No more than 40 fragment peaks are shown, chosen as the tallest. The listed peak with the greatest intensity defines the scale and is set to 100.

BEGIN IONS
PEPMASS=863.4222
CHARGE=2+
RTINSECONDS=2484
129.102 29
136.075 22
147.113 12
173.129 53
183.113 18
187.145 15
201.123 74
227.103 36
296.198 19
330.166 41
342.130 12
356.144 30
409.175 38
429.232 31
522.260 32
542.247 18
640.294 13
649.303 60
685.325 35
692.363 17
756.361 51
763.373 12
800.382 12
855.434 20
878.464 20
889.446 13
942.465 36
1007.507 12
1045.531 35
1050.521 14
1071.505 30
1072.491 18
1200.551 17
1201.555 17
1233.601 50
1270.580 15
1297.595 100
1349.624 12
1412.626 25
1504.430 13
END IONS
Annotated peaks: 147.113 [y1] | 409.175 [y3] | 522.260 [y4] | 685.325 [y5] | 756.361 [y6] | 855.434 [y7] | 942.465 [y8] | 1071.505 [y9] | 1200.551 [y10] | 1297.595 [y11] | 649.303 [y11 2+] | 1412.626 [y12] | 201.123 [b2] | 429.232 [b4] | 129.102 [y1-H2O] | 692.363 [y6-CH4SO] | 878.464 [y8-CH4SO] | 1007.507 [y9-CH4SO] | 1233.601 [y11-CH4SO] | 640.294 [y11-H2O 2+] | 183.113 [b2-H2O] | 296.198 [b3-H2O] | 173.129 [a2] | 227.103 [int(PE)] | 330.166 [int(TLD)] | 342.130 [int(DPE)] | 356.144 [int(PEE)] | 542.247 [int(PEESV)] | 136.075 [imm Y] | 1201.555 [y10 iso1]
Sequences that fit:
#1 VTLDPEESVAYIM(ox)DK: 99%
Molecular formula: C75H120N16O28S | Monoisotopic mass: 1724.8179 Da | Matched intensity: 86% | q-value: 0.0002 | From protein: Electron transfer flavoprotein small subunit (ANACAC_00252, B0M9N0) | Residues: 239-253 | Protein's organism: Anaerostipes caccae | Neutral mass: 1724.830 Da | Residues whose order the peaks leave open: V1-T2, M13-D14

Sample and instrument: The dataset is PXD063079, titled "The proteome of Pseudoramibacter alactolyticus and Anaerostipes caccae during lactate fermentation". Species in the dataset: Anaerostipes caccae and Pseudoramibacter alactolyticus. Conditions of this sample: material: cells; time: mid-exponential phase. Proteins were digested with trypsin. MS2 spectra: HCD, acquired on Q Exactive.